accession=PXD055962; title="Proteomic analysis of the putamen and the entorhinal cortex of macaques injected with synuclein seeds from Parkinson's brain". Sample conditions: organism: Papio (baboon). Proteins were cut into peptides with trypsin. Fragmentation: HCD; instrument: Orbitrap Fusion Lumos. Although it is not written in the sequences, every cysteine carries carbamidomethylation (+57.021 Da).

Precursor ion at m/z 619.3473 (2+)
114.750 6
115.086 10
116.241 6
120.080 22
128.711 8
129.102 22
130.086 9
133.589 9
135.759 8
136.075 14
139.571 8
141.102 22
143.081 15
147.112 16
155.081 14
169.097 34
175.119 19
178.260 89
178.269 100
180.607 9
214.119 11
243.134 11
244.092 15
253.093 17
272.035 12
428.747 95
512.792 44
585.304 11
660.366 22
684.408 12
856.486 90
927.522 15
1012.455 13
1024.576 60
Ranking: {"AAAPAPVVEAVSR": "confident"}
PTMs: none
Monoisotopic mass: 1236.6826 Da
Mass error: -2.1 ppm
Share of listed intensity explained: 50%
Neutral mass: 1236.680 Da
Fragment annotation:
ion	m/z
y1 +R	175.119
y6	660.366
y8 +PV	856.486
y8^2+	428.747
y9 +A	927.522
y10 +P	1024.576
y10^2+	512.792
b2 +AA	143.081
b3 +A	214.119
a2	115.086
internal AP-CO	141.102
internal AP	169.097